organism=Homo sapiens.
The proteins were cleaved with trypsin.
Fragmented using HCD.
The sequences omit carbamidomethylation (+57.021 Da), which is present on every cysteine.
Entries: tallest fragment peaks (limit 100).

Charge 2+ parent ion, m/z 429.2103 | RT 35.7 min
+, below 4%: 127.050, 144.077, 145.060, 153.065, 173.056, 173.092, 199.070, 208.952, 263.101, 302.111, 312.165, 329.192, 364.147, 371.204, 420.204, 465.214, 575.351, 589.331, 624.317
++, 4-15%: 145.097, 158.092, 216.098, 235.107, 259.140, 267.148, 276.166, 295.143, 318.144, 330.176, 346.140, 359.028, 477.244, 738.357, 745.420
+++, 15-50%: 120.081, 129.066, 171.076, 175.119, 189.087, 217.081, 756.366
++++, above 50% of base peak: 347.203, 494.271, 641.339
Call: TN(deam)FFATR
Estimated probability: 0.99
Lower-ranked matches: none
PTMs: deamidation on N2; Formula: C39H56N10O12; Precursor error: -2.2 ppm; Backbone bonds with an ion: 6 of 6; Observed mass: 856.406 Da; Order not shown by the fragments: none
Matched peaks: {"immonium F": 120.081, "int. AT-CO": 145.097, "y1-NH3+": 158.092, "int. AT": 173.092, "y1+": 175.119, "a2+": 189.087, "b2-H2O+": 199.070, "b2+": 217.081, "int. N(deam)F-CO": 235.107, "y2-NH3+": 259.140, "int. N(deam)F": 263.101, "int. FF-CO": 267.148, "y2+": 276.166, "int. FF": 295.143, "y5-H2O++": 312.165, "y3-H2O+": 329.192, "y3-NH3+": 330.176, "b3-H2O+": 346.140, "y3+": 347.203, "b3+": 364.147, "precursor-H2O++": 420.204, "y4-NH3+": 477.244, "y4+": 494.271, "y5-NH3+": 624.317, "y5+": 641.339, "y6-H2O+": 738.357, "y6+": 756.366}